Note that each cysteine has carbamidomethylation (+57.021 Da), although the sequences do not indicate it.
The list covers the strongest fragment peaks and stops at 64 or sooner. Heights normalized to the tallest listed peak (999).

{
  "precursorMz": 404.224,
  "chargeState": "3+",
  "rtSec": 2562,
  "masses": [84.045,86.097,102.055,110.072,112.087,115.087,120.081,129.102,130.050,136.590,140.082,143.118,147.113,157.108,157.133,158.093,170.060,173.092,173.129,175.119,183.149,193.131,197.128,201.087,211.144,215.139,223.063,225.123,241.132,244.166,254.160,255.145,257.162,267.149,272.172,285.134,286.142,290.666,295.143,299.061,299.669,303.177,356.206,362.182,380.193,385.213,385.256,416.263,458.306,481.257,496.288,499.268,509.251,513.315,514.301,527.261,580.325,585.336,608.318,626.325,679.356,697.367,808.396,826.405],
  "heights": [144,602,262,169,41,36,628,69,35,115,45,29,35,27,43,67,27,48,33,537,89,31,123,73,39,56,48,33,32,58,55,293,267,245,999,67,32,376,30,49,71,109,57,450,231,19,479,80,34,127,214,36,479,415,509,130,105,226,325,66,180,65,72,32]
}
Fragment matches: 84.05 -> imm. E-H2O; 86.10 -> imm. L/I; 102.06 -> a1; 110.07 -> imm. H; 112.09 -> imm. R-NH3; 120.08 -> imm. F; 136.59 -> y2++; 157.11 -> y1-H2O; 158.09 -> y1-NH3; 173.09 -> int(AE-CO); 175.12 -> y1; 183.15 -> int(LP-CO); 193.13 -> y3++; 201.09 -> int(AE); 211.14 -> int(LP); 215.14 -> a2; 225.12 -> b2-H2O; 254.16 -> y2-H2O; 255.15 -> y2-NH3; 272.17 -> y2; 285.13 -> int(HF); 362.18 -> b3-H2O; 380.19 -> b3; 385.26 -> y3; 496.29 -> y4-H2O; 499.27 -> a4; 509.25 -> b4-H2O; 514.30 -> y4; 527.26 -> b4; 585.34 -> y5; 608.32 -> b5-H2O; 626.33 -> b5; 679.36 -> b6-H2O; 697.37 -> b6; 808.40 -> b7-H2O; 826.41 -> b7
Candidates:
#1 EIHFVAELPR [confident, 99%]
Mods: none
Calculated mass: 1209.6506 Da
Cleavages seen: 7 of 9
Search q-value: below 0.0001
Neutral mass: 1209.650 Da
Stretches of unproven order: E1-H3

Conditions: Source organism: Frankia alni ACN14a. Sample details: strain: ACN14a. Enzymatic digestion was performed using trypsin. Run on Q Exactive.